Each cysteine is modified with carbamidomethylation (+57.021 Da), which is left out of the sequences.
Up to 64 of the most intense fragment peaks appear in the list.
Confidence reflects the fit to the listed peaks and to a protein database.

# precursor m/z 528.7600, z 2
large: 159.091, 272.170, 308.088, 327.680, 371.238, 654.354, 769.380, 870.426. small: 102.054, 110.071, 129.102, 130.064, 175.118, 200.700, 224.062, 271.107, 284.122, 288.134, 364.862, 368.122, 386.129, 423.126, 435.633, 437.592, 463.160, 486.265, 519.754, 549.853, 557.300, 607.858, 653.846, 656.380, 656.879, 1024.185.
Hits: {"WTDPADVPR": "99%"}
PTMs: none
Error: +1.7 ppm
Matched intensity: 58%
Bond coverage: 8 of 8
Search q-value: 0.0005
Source protein: Aldehyde dehydrogenase (MSMEG_0889, A0QQV4)
Residues: 33-41
Observed mass: 1055.505 Da
Residues whose order the peaks leave open: none
Labelled peaks: 159.091 (Imm-W), 175.118 (y1), 272.170 (y2), 284.122 (int. DPA), 288.134 (b2), 327.680 (y6²⁺), 371.238 (y3), 486.265 (y4), 519.754 (p-H2O²⁺), 557.300 (y5), 654.354 (y6), 769.380 (y7), 870.426 (y8)

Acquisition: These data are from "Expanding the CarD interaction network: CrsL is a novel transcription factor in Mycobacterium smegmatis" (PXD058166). The sample under study is from Mycolicibacterium smegmatis. The sample: material: cells; genotype: CarD-FLAG; treatment: anhydrotetracycline induction; dose: 1 ng/mL anhydrotetracycline; time: stationary phase (24 h); medium: Middlebrook 7H9 with 0.2% glycerol and 0.05% Tween 80; extract: anti-FLAG immunoprecipitation eluate. Digestion protease: trypsin. The spectra come from Orbitrap Fusion Lumos, and fragmentation was by HCD.